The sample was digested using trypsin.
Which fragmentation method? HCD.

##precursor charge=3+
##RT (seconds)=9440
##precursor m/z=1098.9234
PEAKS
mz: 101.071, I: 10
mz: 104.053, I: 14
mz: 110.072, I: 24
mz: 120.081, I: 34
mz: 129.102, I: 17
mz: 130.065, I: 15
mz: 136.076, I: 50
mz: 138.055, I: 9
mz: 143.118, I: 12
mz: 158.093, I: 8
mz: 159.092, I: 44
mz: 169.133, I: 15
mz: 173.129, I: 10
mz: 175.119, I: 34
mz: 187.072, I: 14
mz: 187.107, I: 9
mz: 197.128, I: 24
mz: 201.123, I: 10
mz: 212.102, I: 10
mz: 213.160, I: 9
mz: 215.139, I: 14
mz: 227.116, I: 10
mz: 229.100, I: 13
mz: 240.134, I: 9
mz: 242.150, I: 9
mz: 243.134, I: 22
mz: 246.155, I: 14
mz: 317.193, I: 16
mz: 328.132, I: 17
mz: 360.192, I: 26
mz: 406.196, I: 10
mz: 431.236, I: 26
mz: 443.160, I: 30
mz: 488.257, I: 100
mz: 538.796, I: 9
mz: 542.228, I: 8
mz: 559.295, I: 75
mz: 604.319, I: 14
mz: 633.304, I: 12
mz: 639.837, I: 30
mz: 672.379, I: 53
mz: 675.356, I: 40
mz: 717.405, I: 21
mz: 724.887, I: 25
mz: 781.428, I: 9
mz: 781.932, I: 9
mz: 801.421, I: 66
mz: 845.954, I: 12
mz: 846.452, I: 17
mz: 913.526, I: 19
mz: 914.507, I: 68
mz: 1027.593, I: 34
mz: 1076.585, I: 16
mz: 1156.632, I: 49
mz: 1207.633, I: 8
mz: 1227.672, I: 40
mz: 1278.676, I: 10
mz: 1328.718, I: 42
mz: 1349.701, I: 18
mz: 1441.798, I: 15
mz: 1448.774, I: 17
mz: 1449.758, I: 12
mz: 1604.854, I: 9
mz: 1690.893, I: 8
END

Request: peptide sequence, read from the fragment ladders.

Since the precursor at m/z 1098.9234 has charge 3+, its neutral mass is 3293.748 Da.

y series, read from the C-terminus, starting from water plus a proton (19.018):
y1 175.119: +156.101 = R
y2 246.155: +71.036 = A
y3 317.193: +71.038 = A
y4 431.236: +114.043 = N
y5 488.257: +57.021 = G
y6 559.295: +71.038 = A
y7 672.379: +113.084 = L/I
y8 801.421: +129.042 = E
y9 914.507: +113.086 = L/I
y10 1027.593: +113.086 = L/I
y11 1156.632: +129.039 = E
y12 1227.672: +71.040 = A
y13 1328.718: +101.046 = T
y14 1441.798: +113.080 = L/I
y15 1604.854: +163.056 = Y
Subtracting the last y ion from MH+: 1689.90 = an unresolved gap

Beginning at a proton (1.007), read the b ions from the N-terminus:
b? 717.405: +716.398 = an unresolved gap
b? 913.526: +196.121 = a mass that would fit P + V
b? 1076.585: +163.059 = Y
b? 1207.633: +131.048 = M
b? 1278.676: +71.043 = A
b? 1349.701: +71.025 = A
b? 1448.774: +99.073 = V
b? 1690.893: +242.119 = a mass that would fit E + L/I, or K + N, or N + Q

What the steps support is {716.398}{196.121}YMAAV{242.119}YLTAELLELAGNAAR; they leave the rest open. L = Leu or Ile.

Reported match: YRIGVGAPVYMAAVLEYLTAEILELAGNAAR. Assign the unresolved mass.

716.398: YRIGVGA, 716.397 by calculation
196.121: PV, 196.121 by calculation
242.119: LE, 242.127 by calculation
The peptide's calculated mass is 3293.748 Da.

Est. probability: 99%
Peaks accounted for:
* 175.119 = y1
* 246.155 = y2
* 317.193 = y3
* 431.236 = y4
* 488.257 = y5
* 559.295 = y6
* 672.379 = y7
* 801.421 = y8
* 914.507 = y9
* 1027.593 = y10
* 1156.632 = y11
* 1227.672 = y12
* 1328.718 = y13
* 1441.798 = y14
* 1604.854 = y15
* 717.405 = b7
* 913.526 = b9
* 1076.585 = b10
* 538.796 = b10++
* 1207.633 = b11
* 604.319 = b11++
* 1278.676 = b12
* 639.837 = b12++
* 1349.701 = b13
* 675.356 = b13++
* 1448.774 = b14
* 724.887 = b14++
* 781.428 = b15++
* 1690.893 = b16
* 845.954 = b16++
* 158.093 = y1-NH3
* 169.133 = int(PV-CO)
* 197.128 = int(PV)
* 213.160 = int(VL)
* 215.139 = int(LT)
* 242.150 = int(AAV)
* 243.134 = int(LE)
* 360.192 = int(PVY)
* 406.196 = int(LEY)
* 633.304 = int(PVYMAA)
* 104.053 = imm(M)
* 136.076 = imm(Y)
* 781.932 = b15++ 13C
* 846.452 = b16++ 13C